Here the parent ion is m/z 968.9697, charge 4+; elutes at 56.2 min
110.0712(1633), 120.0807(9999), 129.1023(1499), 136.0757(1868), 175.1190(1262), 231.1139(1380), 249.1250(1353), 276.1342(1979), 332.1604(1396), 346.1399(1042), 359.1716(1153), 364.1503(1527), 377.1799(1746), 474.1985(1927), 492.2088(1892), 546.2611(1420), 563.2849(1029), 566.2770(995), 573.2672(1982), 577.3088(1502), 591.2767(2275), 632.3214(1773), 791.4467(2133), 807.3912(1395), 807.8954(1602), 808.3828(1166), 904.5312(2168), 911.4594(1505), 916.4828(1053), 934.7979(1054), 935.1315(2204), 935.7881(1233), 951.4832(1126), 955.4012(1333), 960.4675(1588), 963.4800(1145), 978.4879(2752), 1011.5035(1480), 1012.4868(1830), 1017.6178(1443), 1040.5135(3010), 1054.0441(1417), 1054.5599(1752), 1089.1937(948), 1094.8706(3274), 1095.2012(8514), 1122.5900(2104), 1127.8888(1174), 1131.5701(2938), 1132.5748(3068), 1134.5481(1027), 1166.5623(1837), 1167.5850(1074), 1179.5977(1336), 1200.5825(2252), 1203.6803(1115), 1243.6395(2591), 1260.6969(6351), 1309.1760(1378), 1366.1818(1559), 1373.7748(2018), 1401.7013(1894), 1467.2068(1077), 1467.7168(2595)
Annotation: {"175.12": "y1 +R", "577.31": "y5", "791.45": "y7 +TL", "904.53": "y8 +L", "1017.62": "y9 +I", "1203.68": "y11 +AD", "1260.70": "y12 +G", "1373.77": "y13 +I", "916.48": "y17^2", "1054.04": "y20^2 +GAF", "1122.59": "y21^2 +H", "1179.60": "y22^2 +N", "1243.64": "y24^2 +GA", "1309.18": "y25^2 +M", "1366.18": "y26^2 +N", "1401.70": "y27^2 +A", "934.80": "y27^3", "1467.21": "y28^2 +M", "978.49": "y28^3", "1011.50": "y29^3 +V", "1040.51": "y30^3 +S", "1094.87": "y31^3 +Y", "1127.89": "y32^3 +V", "276.13": "b3 +GAF", "377.18": "b4 +T", "492.21": "b5 +D", "591.28": "b6 +V", "359.17": "b4-18", "474.20": "b5-18", "573.27": "b6-18", "563.28": "a6", "231.11": "internal-VM", "249.13": "internal-FT", "346.14": "internal-FTD-18", "364.15": "internal-FTD", "110.07": "immonium H", "120.08": "immonium F", "136.08": "immonium Y", "935.13": "y27^3 13C", "1095.20": "y31^3 13C", "1467.72": "y28^2 13C"}
Proposed sequence: GAFTDVYSVMANMGANHGAFTYGHIGADILTLASMLR 0.99
Molecular formula: C171H262N46O51S3
Theoretical neutral mass: 3871.8484 Da
Error: +0.3 ppm
Explained intensity: 72%
Bond coverage: 23 of 36
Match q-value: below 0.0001
Protein match: L-fucose isomerase (fucI, B2UN39)
Organism: Akkermansia muciniphila
Observed mass: 3871.850 Da
Residues the ladder does not order: G1-F3, G14-A15, G18-F20, T21-H24, A27-D28, T31-L32, A33-L36

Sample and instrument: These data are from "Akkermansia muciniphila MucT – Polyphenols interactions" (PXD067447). The sample originates from Akkermansia muciniphila ATCC BAA-835. Proteins were proteolysed with trypsin. Mass spectrometer: Orbitrap Exploris 480. Fragmentation method: HCD.